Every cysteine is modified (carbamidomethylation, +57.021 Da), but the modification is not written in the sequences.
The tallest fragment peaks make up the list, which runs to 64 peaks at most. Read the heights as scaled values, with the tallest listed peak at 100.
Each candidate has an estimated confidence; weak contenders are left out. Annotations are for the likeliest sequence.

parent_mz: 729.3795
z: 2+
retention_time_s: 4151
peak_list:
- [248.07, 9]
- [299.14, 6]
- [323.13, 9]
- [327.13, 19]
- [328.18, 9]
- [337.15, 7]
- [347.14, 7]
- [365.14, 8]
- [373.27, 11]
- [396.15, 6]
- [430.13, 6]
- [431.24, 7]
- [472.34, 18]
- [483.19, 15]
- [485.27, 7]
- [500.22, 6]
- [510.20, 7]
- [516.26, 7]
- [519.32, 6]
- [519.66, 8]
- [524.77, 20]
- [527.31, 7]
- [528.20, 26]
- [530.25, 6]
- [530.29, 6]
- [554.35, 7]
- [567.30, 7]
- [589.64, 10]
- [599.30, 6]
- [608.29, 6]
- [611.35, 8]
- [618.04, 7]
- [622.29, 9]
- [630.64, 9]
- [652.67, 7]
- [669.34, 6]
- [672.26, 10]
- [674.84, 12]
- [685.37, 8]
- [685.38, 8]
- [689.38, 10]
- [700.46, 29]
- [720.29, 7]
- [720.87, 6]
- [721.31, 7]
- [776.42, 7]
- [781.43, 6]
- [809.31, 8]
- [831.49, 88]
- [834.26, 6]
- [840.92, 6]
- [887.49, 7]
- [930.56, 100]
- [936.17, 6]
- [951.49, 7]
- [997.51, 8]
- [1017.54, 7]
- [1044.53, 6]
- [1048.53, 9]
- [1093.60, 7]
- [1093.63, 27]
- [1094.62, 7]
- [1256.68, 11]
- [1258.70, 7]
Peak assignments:
mz,ion
373.27,y3 +LIK
472.34,y4 +V
700.46,y6 +DL
831.49,y7 +M
930.56,y8 +V
1093.63,y9 +Y
1256.68,y10 +Y
365.14,b3 +SNY
528.20,b4 +Y
510.20,b4-H2O
337.15,a3
720.87,precursor-NH3 2+
299.14,internal YY-CO
327.13,internal YY
Assignment: SNYYVMDLVLIK
Probability: 99%
Not ruled out: none found
Molecular formula: C68H108N14O19S | Share of listed intensity explained: 48% | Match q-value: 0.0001 | Neutral mass: 1456.744 Da | Order not shown by the fragments: S1-N2, D7-L8, L10-K12

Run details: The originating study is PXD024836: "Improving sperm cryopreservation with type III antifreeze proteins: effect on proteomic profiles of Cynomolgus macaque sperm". Conditions of this sample: organism: Macaca fascicularis; material: sperm. The proteins were cleaved with trypsin. The peptides were measured on timsTOF Pro.